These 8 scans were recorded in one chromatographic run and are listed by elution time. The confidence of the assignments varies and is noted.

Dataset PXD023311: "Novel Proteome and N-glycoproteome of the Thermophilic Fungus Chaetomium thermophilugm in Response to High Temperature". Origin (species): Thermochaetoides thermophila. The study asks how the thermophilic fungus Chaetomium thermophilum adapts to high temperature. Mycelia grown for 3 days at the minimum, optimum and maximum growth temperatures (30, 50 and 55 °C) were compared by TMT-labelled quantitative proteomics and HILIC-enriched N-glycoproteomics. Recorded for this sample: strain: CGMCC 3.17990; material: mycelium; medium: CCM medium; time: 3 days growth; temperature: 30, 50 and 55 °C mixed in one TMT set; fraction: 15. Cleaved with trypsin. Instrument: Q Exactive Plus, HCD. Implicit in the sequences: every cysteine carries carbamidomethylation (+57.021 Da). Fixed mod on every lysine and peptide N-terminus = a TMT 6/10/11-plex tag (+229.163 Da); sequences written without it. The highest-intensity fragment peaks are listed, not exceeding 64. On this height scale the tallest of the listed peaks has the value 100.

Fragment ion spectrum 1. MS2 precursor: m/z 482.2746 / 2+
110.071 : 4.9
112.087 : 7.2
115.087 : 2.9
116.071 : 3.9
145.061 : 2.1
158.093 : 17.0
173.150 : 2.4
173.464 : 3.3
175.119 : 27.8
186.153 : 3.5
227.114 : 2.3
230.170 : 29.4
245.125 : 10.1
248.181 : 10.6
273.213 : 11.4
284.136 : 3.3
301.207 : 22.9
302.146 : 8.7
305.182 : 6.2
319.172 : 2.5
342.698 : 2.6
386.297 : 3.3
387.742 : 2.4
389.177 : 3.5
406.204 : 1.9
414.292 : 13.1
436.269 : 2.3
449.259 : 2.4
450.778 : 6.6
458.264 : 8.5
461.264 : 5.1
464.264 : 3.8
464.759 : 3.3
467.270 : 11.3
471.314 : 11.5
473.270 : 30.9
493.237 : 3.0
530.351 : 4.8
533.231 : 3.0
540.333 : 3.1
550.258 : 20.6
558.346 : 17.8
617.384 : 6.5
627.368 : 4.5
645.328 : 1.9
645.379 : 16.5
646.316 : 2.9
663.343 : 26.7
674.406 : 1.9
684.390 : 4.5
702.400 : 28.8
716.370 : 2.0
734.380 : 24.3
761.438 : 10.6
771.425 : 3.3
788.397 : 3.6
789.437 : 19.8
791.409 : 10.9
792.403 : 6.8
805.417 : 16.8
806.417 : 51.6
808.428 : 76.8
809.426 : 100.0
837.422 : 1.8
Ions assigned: 473.270 is parent-H2O++; 230.170 is tag ion; 702.400 is b_6+; 175.119 is y_1+; 663.343 is y_7+; 301.207 is b_1+; 550.258 is y_6+; 789.437 is b_7+; 558.346 is b_4+; 158.093 is y_1-NH3+; 645.379 is b_5+; 414.292 is b_2+; 471.314 is b_3+; 273.213 is a_1+; 761.438 is a_7+; 245.125 is y_2-NH3+; 302.146 is y_3-NH3+; 112.087 is immonium R-NH3; 617.384 is a_5+; 530.351 is a_4+; 627.368 is b_5-H2O+; 684.390 is b_6-H2O+; 389.177 is y_4-NH3+; 771.425 is b_7-H2O+; 386.297 is a_2+; 540.333 is b_4-H2O+; 493.237 is y_5+; 533.231 is y_6-NH3+; 646.316 is y_7-NH3+; 319.172 is y_3+; 145.061 is GS internal; 674.406 is a_6+; 406.204 is y_4+; 645.328 is y_7-H2O+
Proposed peptide: ALGSSGSR
Est. probability: 99%
Other possibilities: n/a
Mods: only the fixed ones | Bond coverage: 7 of 7 | Protein match: acetyl-CoA C-acetyltransferase (CTHT_0034340, G0S665) | Measured neutral mass: 962.535 Da | Stretches of unproven order: none

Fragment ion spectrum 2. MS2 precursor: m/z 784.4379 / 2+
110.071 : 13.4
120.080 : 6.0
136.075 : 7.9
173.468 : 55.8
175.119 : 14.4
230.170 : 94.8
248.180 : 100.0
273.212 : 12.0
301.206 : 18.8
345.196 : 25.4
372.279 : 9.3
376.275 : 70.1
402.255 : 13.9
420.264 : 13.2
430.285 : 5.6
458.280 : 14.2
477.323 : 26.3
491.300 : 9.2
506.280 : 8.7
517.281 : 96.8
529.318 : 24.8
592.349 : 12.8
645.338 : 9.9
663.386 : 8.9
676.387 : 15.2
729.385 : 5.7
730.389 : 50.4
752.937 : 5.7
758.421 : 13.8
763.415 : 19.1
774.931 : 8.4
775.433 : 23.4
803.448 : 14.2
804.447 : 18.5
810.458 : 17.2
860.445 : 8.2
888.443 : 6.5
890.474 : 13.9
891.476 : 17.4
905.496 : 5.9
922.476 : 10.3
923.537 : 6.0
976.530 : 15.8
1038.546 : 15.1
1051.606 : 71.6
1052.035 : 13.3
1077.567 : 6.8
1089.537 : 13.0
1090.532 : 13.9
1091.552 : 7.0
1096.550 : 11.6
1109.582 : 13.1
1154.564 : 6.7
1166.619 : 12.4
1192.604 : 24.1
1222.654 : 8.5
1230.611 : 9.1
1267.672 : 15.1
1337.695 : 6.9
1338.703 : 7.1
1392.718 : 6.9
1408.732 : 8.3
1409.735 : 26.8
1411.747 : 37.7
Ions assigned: 230.170 is tag ion; 376.275 is y_1+; 477.323 is y_2+; 345.196 is b_1+; 529.318 is b_3+; 763.415 is b_5+; 804.447 is y_5+ iso1; 891.476 is y_6+ iso1; 676.387 is b_4+; 458.280 is b_2+; 803.448 is y_5+; 1090.532 is b_8+ iso1; 890.474 is y_6+; 1089.537 is b_8+; 592.349 is y_3+; 1091.552 is y_8-NH3+; 120.080 is immonium F; 430.285 is a_2+
Proposed peptide: DLAFSPNDTK at M+2
Est. probability: 99%
Other possibilities: n/a
Mods: only the fixed ones | Bond coverage: 8 of 9 | Protein match: Polyadenylation factor subunit 2 (CTHT_0069460, G0SHB8) | Measured neutral mass: 1566.861 Da (M+2 peak) | Stretches of unproven order: P6-N7

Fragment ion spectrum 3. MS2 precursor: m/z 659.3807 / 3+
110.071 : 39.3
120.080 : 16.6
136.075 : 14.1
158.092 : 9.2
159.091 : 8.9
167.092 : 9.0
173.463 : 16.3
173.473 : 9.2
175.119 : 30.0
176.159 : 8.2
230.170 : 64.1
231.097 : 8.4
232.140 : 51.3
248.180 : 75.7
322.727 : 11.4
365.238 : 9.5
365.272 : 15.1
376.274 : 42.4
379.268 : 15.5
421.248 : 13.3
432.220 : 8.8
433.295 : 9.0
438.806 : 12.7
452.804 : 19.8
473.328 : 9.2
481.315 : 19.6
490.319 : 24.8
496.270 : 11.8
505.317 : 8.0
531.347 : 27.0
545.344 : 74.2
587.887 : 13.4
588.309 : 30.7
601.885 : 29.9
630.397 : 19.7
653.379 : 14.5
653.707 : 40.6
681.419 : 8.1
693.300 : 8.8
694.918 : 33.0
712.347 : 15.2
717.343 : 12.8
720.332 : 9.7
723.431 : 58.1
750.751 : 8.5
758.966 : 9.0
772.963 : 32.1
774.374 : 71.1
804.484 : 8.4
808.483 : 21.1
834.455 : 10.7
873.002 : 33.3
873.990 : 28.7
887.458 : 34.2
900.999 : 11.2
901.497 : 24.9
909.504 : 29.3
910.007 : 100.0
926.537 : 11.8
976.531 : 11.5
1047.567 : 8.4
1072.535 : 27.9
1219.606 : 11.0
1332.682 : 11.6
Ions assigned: nothing assigned
Proposed peptide: no confident match
Measured neutral mass: 1975.120 Da

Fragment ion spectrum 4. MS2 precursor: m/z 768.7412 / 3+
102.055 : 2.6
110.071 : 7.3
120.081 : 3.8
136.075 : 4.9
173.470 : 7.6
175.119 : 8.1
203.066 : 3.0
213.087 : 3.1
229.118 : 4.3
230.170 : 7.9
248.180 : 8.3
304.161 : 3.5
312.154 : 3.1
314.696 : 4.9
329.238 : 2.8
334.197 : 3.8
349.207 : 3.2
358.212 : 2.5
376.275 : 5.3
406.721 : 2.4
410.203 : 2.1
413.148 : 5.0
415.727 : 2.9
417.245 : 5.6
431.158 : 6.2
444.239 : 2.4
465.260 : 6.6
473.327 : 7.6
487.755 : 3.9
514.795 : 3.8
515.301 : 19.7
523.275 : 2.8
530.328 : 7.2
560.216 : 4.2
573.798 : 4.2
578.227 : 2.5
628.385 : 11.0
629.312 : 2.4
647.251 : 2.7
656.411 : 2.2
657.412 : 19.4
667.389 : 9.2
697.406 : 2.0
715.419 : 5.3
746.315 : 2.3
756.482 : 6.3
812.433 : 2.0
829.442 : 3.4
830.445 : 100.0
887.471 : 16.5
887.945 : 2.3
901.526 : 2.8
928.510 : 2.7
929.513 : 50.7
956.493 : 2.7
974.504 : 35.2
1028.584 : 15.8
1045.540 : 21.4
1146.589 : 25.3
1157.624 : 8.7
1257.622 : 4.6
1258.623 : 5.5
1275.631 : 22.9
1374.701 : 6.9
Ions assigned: 830.445 is b_6+; 929.513 is b_7+; 974.504 is y_8+; 1146.589 is y_10+; 1275.631 is y_11+; 1045.540 is y_9+; 515.301 is b_3+; 887.471 is y_7+; 1028.584 is b_8+; 628.385 is b_4+; 667.389 is y_5+; 1157.624 is b_9+; 175.119 is y_1+; 230.170 is tag ion; 110.071 is immonium H; 530.328 is y_4+; 1374.701 is y_12+; 417.245 is y_3+; 1258.623 is y_11-H2O+ iso1; 715.419 is b_5+; 136.075 is immonium Y; 1257.622 is y_11-H2O+; 229.118 is VE internal; 573.798 is y_10++; 487.755 is y_8++; 334.197 is y_5++; 304.161 is y_2+; 203.066 is SD internal; 415.727 is y_6++; 523.275 is y_9++; 329.238 is b_1+; 956.493 is y_8-H2O+; 102.055 is immonium E; 444.239 is y_7++; 629.312 is y_11-H2O++; 406.721 is y_6-H2O++; 697.406 is b_5-H2O+; 812.433 is b_6-H2O+
Proposed peptide: VGEISDVVETASGYHLIER at M+1
Est. probability: 99%
Other possibilities: n/a
Mods: only the fixed ones | Bond coverage: 17 of 18 | Protein match: Peptidyl-prolyl cis-trans isomerase (CTHT_0021760, G0S3M2) | Measured neutral mass: 2303.202 Da (M+1 peak) | Stretches of unproven order: G2-E3

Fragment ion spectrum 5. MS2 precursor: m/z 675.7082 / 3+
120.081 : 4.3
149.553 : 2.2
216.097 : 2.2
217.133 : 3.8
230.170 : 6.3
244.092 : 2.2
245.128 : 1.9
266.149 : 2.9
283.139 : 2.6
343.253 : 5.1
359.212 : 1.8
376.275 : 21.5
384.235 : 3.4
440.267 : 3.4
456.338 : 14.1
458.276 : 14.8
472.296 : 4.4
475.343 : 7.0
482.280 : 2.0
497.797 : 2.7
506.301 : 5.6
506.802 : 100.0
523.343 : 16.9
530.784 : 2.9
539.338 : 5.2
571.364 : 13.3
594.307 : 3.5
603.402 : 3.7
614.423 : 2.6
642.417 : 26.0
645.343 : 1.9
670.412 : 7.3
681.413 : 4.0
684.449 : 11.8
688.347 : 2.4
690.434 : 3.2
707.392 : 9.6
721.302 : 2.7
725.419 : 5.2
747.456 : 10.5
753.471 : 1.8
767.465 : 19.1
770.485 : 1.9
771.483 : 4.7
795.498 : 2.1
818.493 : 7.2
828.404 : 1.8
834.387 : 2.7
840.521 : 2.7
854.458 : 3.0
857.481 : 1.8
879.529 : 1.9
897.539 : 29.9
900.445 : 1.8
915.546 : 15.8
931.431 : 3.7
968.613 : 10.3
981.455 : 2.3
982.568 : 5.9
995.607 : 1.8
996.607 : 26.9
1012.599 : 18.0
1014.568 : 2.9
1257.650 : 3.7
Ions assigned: 376.275 is y_1+; 767.465 is y_4+; 523.343 is y_2+; 571.364 is b_3+; 684.449 is b_4+; 670.412 is y_3+; 230.170 is tag ion; 771.483 is b_5+; 472.296 is b_2+; 120.081 is immonium F; 1257.650 is b_9+; 384.235 is y_4++; 1014.568 is b_7+; 359.212 is b_1+; 753.471 is b_5-H2O+
Proposed peptide: EIVLSQDQDPFFK at M+1
Est. probability: 99%
Other possibilities: n/a
Mods: only the fixed ones | Bond coverage: 10 of 12 | Protein match: Vacuolar protein sorting-associated protein 45 (CTHT_0023980, G0S539) | Measured neutral mass: 2024.103 Da (M+1 peak) | Stretches of unproven order: Q6-D7, Q8-D9

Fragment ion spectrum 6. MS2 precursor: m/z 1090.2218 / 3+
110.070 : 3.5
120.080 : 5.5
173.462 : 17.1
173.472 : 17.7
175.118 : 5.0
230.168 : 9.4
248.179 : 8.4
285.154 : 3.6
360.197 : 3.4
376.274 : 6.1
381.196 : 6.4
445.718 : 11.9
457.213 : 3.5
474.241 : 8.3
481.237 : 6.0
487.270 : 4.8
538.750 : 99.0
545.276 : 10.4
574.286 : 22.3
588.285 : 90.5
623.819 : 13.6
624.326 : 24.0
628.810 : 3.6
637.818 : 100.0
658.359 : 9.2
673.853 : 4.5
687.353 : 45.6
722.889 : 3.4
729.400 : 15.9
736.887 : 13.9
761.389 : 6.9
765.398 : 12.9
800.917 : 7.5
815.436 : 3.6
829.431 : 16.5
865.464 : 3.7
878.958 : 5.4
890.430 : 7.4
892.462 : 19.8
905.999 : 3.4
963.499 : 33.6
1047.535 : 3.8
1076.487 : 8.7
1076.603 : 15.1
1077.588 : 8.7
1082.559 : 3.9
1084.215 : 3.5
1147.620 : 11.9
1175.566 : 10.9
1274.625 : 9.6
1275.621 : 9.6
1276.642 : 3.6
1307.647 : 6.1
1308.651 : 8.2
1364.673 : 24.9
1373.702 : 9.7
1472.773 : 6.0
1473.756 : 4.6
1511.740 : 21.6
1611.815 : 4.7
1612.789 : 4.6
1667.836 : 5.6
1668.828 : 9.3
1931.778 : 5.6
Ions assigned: 637.818 is b_9++; 538.750 is b_7++; 588.285 is b_8++; 687.353 is b_10++; 963.499 is y_9+; 1364.673 is y_13+; 624.326 is b_3+; 1511.740 is y_14+; 892.462 is y_8+; 829.431 is b_14++; 729.400 is y_7+; 736.887 is b_11++; 765.398 is b_12++; 445.718 is b_5++; 1147.620 is y_11+; 1175.566 is b_8+; 545.276 is y_5+; 1373.702 is b_10+; 1275.621 is b_9+ iso1; 1274.625 is b_9+; 230.168 is tag ion; 1668.828 is y_16+ iso1; 658.359 is y_6+; 1076.487 is b_7+; 474.241 is y_4+; 1308.651 is y_12+ iso1; 800.917 is b_13++; 890.430 is b_5+; 761.389 is b_4+; 381.196 is b_4++; 1307.647 is y_12+; 481.237 is b_6++; 1472.773 is b_11+; 1667.836 is y_16+; 120.080 is immonium F; 878.958 is b_15++; 175.118 is y_1+; 487.270 is b_2+; 285.154 is VGAG internal; 628.810 is b_9-H2O++; 457.213 is y_4-NH3+; 1084.215 is parent-NH3+++; 110.070 is immonium H; 360.197 is y_3+
Proposed peptide: EQHHEADVVVVGAGVFGCAIAYALANQGR at M+1
Est. probability: 99%
Other possibilities: n/a
Mods: only the fixed ones | Bond coverage: 25 of 28 | Protein match: Squalene monooxygenase (CTHT_0032780, G0S5A1) | Measured neutral mass: 3267.644 Da (M+1 peak) | Stretches of unproven order: E1-Q2, A19-I20, Q27-G28

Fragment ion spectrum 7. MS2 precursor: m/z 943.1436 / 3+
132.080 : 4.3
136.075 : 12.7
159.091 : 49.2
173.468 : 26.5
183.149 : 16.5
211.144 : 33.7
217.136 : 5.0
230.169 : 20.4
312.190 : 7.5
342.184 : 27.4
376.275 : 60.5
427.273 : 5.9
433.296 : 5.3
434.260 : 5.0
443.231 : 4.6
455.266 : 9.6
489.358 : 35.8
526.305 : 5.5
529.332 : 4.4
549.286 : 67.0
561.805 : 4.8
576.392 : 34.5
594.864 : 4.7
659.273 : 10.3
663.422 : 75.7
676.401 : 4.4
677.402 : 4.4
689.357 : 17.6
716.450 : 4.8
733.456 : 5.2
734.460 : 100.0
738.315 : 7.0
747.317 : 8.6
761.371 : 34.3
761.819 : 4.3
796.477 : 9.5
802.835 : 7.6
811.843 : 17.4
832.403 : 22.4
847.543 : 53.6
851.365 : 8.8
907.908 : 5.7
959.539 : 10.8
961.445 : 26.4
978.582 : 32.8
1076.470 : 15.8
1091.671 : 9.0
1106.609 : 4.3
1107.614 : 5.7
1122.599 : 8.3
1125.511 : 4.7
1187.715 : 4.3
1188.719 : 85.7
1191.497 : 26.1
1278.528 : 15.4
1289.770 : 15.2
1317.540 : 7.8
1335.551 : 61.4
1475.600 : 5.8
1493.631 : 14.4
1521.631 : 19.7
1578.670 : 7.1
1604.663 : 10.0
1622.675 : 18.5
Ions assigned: 734.460 is y_5+; 1188.719 is y_9+; 663.422 is y_4+; 549.286 is b_3+; 1335.551 is b_11+; 376.275 is y_1+; 847.543 is y_6+; 159.091 is immonium W; 489.358 is y_2+; 576.392 is y_3+; 761.371 is b_5+; 211.144 is PL internal; 978.582 is y_7+; 342.184 is PLM internal; 961.445 is b_7+; 1191.497 is b_9+; 832.403 is b_6+; 230.169 is tag ion; 183.149 is PL-CO internal; 1076.470 is b_8+; 1278.528 is b_10+; 1289.770 is y_10+; 455.266 is PLMI internal; 1091.671 is y_8+; 1317.540 is b_11-H2O+; 312.190 is TPL internal; 526.305 is PLMIA internal; 434.260 is b_2+; 716.450 is y_5-H2O+; 594.864 is y_9++; 443.231 is TPLM internal
Proposed peptide: GFDPDAEDDSGW(+15.99)TPLMIASSIK at M+1
Est. probability: 90%
Other possibilities: n/a
Mods: oxidation on W12 | Bond coverage: 19 of 21 | Protein match: Putative proteasome regulatory protein (CTHT_0008900, G0S065) | Measured neutral mass: 2826.409 Da (M+1 peak) | Stretches of unproven order: G1-F2, P4-D5

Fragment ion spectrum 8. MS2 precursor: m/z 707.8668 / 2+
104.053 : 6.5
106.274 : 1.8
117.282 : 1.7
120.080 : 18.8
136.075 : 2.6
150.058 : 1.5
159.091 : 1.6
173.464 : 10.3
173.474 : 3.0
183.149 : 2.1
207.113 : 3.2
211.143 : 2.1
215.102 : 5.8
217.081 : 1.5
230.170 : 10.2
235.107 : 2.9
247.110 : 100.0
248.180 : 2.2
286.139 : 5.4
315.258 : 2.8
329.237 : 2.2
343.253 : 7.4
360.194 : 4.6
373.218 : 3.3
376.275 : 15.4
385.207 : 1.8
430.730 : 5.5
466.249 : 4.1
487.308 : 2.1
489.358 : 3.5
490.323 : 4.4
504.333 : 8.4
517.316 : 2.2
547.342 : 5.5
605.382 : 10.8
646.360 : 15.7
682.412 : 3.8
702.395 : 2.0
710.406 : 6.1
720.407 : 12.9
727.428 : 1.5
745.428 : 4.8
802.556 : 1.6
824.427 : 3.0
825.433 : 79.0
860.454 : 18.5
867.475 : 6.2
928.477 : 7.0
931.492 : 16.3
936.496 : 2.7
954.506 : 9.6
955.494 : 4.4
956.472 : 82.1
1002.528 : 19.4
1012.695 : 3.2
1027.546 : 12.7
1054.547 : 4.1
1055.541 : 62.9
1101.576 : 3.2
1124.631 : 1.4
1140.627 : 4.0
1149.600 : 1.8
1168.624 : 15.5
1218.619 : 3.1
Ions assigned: 247.110 is y_2+; 956.472 is b_6+; 825.433 is b_5+; 1055.541 is b_7+; 120.080 is immonium F; 1168.624 is b_8+; 1027.546 is a_7+; 230.170 is tag ion; 343.253 is b_1+; 928.477 is a_6+; 104.053 is immonium M; 710.406 is b_4+; 547.342 is b_3+; 360.194 is y_3+; 490.323 is b_2+; 1140.627 is a_8+; 682.412 is a_4+; 315.258 is a_1+; 136.075 is immonium Y; 183.149 is LP-CO internal; 211.143 is LP internal; 150.058 is y_1+
Proposed peptide: LFGYDMVLPM
Est. probability: 99%
Other possibilities: n/a
Mods: only the fixed ones | Bond coverage: 9 of 9 | Protein match: Ornithine aminotransferase (CTHT_0070940, G0SFI4) | Measured neutral mass: 1413.719 Da | Stretches of unproven order: none